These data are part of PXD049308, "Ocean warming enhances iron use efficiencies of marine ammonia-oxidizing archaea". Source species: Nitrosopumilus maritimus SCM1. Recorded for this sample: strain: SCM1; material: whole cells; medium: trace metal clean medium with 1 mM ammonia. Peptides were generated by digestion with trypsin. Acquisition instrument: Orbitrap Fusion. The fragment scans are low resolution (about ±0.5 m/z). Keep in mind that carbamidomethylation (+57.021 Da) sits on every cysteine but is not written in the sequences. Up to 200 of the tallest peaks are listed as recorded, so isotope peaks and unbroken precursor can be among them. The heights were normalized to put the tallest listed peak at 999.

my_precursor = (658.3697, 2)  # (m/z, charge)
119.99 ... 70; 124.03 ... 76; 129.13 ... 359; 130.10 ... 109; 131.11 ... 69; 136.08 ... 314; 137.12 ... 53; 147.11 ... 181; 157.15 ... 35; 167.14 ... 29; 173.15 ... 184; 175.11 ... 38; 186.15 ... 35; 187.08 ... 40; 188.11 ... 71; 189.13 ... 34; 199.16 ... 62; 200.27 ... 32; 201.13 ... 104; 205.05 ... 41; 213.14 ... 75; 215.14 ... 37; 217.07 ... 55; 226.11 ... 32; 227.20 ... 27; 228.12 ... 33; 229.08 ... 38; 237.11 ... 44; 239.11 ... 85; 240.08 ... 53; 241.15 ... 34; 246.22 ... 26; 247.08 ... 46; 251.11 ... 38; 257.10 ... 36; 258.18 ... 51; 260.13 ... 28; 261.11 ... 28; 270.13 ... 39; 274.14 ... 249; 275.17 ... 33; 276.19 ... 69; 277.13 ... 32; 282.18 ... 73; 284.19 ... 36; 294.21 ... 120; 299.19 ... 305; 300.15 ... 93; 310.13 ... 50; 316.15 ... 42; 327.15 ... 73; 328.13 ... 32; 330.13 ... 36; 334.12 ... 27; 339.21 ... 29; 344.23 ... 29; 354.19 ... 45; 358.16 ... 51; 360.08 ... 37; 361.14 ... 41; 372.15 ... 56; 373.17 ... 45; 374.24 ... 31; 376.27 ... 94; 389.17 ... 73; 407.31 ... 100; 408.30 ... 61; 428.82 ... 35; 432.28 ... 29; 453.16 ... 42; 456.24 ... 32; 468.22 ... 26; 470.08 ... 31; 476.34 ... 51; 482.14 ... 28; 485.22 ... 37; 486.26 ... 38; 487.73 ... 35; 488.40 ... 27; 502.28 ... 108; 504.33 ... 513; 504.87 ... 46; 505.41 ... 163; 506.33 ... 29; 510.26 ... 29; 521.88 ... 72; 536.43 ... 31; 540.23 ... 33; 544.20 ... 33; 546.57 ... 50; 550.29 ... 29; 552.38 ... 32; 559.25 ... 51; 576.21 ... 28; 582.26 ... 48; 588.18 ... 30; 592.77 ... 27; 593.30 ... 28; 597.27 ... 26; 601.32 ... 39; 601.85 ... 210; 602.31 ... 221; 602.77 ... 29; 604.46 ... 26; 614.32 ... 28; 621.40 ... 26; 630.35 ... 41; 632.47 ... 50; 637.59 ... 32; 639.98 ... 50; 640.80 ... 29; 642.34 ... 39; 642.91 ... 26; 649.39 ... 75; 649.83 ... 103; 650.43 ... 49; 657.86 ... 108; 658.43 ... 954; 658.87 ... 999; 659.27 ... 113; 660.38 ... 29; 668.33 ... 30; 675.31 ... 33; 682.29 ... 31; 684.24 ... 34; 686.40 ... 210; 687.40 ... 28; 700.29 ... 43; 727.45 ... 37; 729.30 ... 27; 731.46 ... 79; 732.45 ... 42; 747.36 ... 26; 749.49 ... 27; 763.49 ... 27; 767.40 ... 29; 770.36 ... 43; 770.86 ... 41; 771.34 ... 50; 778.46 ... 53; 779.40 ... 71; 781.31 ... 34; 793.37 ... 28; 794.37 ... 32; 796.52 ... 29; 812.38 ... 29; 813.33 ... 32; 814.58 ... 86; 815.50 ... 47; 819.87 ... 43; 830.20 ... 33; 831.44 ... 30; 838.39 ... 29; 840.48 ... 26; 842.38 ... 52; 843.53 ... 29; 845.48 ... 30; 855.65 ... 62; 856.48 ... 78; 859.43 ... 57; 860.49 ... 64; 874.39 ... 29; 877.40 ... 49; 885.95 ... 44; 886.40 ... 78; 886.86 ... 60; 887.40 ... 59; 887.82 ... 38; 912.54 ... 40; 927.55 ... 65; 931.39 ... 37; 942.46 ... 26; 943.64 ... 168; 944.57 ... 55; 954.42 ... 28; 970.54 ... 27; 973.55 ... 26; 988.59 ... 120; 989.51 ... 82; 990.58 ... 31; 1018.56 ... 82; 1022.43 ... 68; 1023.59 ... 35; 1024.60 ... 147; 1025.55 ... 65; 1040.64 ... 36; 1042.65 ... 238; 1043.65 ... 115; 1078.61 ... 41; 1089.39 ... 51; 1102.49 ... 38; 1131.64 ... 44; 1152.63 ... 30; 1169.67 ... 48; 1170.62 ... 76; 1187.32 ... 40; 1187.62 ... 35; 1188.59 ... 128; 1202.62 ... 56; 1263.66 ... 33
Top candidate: ICVEKPISIEK
Certainty: 99%
Chemical formula: C58H102N14O18S
Monoisotopic mass: 1314.7217 Da
Mass error: +2.4 ppm
Cleavages seen: 10 of 10
Source protein: Response regulator receiver protein (Nmar_1045, A9A3K9)
Order not shown by the fragments: none
Marked peaks:
* 129.13 = y1-H2O
* 147.11 = y1
* 246.22 = a2
* 258.18 = y2-H2O
* 274.14 = b2
* 276.19 = y2
* 373.17 = b3
* 389.17 = y3
* 476.34 = y4
* 502.28 = b4
* 521.88 = y9++
* 601.85 = y10++
* 630.35 = b5
* 649.39 = parent-H2O++
* 686.40 = y6
* 687.40 = y6 13C
* 727.45 = b6
* 796.52 = y7-H2O
* 814.58 = y7
* 815.50 = y7 13C
* 840.48 = b7
* 927.55 = b8
* 943.64 = y8
* 944.57 = y8 13C
* 1024.60 = y9-H2O
* 1040.64 = b9
* 1042.65 = y9
* 1043.65 = y9 13C
* 1152.63 = b10-NH3
* 1169.67 = b10
* 1202.62 = y10